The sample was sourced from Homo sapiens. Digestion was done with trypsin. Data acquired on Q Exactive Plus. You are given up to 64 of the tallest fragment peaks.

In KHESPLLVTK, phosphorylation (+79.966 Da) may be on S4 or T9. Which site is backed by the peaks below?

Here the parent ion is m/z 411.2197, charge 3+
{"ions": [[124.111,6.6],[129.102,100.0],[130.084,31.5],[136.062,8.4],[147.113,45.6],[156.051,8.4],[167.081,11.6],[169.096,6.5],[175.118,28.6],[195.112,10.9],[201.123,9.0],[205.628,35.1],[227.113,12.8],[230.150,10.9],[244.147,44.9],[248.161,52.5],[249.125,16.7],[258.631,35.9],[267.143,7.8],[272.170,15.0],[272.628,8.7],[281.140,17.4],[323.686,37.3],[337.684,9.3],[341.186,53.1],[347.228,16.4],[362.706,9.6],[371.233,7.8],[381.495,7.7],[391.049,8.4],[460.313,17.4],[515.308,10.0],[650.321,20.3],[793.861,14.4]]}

There is a fit between y_2 at 248.161, y_3 at 347.228 and y_4 at 460.313 and S4, and none between y_2 at 248.161, y_3 at 347.228 and y_4 at 460.313 and T9. Modification site S4, peptide KHES[Phospho]PLLVTK.

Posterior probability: 0.99
Ions assigned:
y_1-H2O: 129.102
y_2: 248.161
y_1: 147.113
y_1-NH3: 130.084
y_4: 460.313
b_5-H3PO4 2+: 281.140
y_3: 347.228
y_2-H2O: 230.150
b_6-H3PO4 2+: 337.684